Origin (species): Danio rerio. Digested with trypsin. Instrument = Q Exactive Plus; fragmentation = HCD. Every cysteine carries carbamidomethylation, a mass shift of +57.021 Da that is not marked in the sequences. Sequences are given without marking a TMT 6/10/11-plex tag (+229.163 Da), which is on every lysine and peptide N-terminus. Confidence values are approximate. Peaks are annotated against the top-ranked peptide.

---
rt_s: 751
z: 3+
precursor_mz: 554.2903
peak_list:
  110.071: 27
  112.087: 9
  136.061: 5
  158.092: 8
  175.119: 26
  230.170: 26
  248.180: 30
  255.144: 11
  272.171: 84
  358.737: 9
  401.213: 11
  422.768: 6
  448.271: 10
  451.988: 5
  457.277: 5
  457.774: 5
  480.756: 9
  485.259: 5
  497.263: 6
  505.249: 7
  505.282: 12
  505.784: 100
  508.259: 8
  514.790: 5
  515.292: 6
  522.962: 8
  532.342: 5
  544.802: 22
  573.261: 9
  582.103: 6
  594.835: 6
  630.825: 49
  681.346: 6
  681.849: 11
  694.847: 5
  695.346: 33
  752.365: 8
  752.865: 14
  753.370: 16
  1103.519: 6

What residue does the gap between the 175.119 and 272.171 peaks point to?
It works out to 97.052, which fits proline (P) (residue mass 97.053).

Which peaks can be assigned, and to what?
* 112.087 = R-NH3 immonium
* 158.092 = y(1)-NH3+
* 175.119 = y(1)+
* 230.170 = intact tag
* 255.144 = y(2)-NH3+
* 272.171 = y(2)+
* 358.737 = b(2)++
* 401.213 = y(3)+
* 422.768 = b(3)++
* 544.802 = b(5)++
* 573.261 = y(5)+
* 630.825 = b(7)++
* 695.346 = b(8)++

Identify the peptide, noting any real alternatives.
KEQEDGDEPR
Estimated probability: 0.99

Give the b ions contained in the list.
b2, b3, b5, b7 and b8.

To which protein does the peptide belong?
Reticulophagy regulator 2 isoform X1 (retreg2, A0A8M2B745), residues 242 to 251.